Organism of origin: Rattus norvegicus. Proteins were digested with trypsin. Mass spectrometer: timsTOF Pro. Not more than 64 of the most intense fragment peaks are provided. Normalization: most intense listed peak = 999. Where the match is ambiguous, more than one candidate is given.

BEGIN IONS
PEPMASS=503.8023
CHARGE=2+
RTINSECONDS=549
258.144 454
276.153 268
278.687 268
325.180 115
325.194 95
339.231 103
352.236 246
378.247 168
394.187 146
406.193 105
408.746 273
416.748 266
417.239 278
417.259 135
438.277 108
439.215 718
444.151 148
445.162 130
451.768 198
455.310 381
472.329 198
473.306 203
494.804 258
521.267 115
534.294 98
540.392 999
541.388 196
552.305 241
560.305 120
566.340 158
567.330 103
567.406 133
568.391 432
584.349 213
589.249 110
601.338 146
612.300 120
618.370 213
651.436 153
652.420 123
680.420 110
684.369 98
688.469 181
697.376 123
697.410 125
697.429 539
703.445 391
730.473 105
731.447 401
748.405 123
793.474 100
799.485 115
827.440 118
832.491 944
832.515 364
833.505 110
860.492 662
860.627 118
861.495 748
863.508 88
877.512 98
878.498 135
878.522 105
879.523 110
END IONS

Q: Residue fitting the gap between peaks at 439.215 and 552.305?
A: Taking the difference yields 113.090, in agreement with leucine or isoleucine (L/I), residue mass 113.084.

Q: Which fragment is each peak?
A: y2 = 276.153 | y3 = 439.215 | y4 = 552.305 | y6 = 793.474 | b3 = 455.310 | b4 = 568.391 | b5 = 731.447 | b6 = 860.492 | y2-18 = 258.144 | y4-18 = 534.294 | b2-17 = 325.194 | b3-17 = 438.277 | a4 = 540.392 | precursor-18^2 = 494.804 | int. IYE = 406.193

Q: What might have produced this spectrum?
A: (cam)-RKLIYEK (85%)

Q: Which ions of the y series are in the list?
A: y2, y3, y4 and y6.

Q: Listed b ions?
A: b3, b4, b5 and b6.

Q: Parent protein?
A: Large ribosomal subunit protein uL30 (Rpl7, P05426), residues 59 to 65 (shared; other genes: 2).